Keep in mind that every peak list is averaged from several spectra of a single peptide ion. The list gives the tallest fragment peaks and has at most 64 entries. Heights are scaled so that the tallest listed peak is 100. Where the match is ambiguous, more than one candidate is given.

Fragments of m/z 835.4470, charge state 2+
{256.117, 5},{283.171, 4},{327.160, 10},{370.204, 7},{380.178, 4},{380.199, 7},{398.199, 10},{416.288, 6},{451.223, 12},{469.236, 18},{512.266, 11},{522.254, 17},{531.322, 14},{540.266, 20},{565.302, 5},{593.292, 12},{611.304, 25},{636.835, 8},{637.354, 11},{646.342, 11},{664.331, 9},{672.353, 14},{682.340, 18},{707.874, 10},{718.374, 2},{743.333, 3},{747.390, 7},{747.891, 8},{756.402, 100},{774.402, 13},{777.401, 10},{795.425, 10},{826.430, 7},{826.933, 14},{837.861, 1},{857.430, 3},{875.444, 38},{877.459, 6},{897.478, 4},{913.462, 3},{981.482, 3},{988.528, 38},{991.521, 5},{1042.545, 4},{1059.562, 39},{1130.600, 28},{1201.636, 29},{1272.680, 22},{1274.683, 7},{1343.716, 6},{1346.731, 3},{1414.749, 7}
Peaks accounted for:
416.288: y3 +LKR
531.322: y4 +D
646.342: y5 +D
774.402: y6 +Q
875.444: y7 +T
988.528: y8 +L
1059.562: y9 +A
1130.600: y10 +A
1201.636: y11 +A
1272.680: y12 +A
636.835: y12²⁺
1343.716: y13 +A
672.353: y13²⁺
1414.749: y14 +A
707.874: y14²⁺
756.402: y15²⁺ +P
327.160: b4
398.199: b5 +A
469.236: b6 +A
540.266: b7 +A
611.304: b8 +A
682.340: b9 +A
795.425: b10 +L
857.430: y7-H2O
1042.545: y9-NH3
747.390: y15-H2O²⁺
747.891: y15-NH3²⁺
451.223: b6-H2O
522.254: b7-H2O
593.292: b8-H2O
664.331: b9-H2O
777.401: b10-H2O
370.204: a5
826.430: parent-H2O²⁺
826.933: parent-NH3²⁺
Plausible peptides: {"SAPAAAAAALTQDDLKR": "almost certain"}
Calculated mass: 1668.8795 Da; Cleavages seen: 13 of 16; Residues whose order the peaks leave open: S1-A2, L15-R17

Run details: The sample was obtained from Zea mays. The peptide ions were fragmented by CID.